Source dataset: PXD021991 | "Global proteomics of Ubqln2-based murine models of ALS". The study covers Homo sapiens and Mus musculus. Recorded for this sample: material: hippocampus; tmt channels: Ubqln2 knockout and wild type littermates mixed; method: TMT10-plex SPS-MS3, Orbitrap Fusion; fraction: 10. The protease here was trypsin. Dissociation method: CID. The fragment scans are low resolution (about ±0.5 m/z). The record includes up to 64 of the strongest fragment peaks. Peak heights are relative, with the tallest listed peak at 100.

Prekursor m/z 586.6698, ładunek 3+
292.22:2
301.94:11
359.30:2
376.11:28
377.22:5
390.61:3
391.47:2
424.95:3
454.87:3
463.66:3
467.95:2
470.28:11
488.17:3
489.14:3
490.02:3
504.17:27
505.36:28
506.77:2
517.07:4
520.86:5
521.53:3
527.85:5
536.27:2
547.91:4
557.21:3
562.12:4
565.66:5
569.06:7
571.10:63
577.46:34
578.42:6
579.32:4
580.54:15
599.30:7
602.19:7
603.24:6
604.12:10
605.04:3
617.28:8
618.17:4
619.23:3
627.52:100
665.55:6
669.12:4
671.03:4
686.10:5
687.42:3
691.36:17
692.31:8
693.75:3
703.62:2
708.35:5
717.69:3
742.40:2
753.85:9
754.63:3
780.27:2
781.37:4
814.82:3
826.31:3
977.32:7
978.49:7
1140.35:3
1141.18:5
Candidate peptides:
1. [TMT6plex]-EPFNLFYIEK[TMT6plex] (probable, 85%)
Formula: C80[13C]8H130N14[15N]2O21 | Error: +4.0 ppm | Share of listed intensity explained: 50% | Bonds covered: 5 of 9 | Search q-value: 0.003 | Observed mass: 1756.988 Da | Order not fixed by the main ion series: E1-F3, N4-F6
Matched peaks: b3^2+ = 301.94; y1 = 376.11; y1 M+1 = 377.22; y2 = 505.36; b7^2+ = 571.10; parent-H2O^3+ = 580.54; b8^2+ = 627.52; y9-H2O^2+ = 691.36; y4 = 781.37; b6 = 977.32; b7 = 1140.35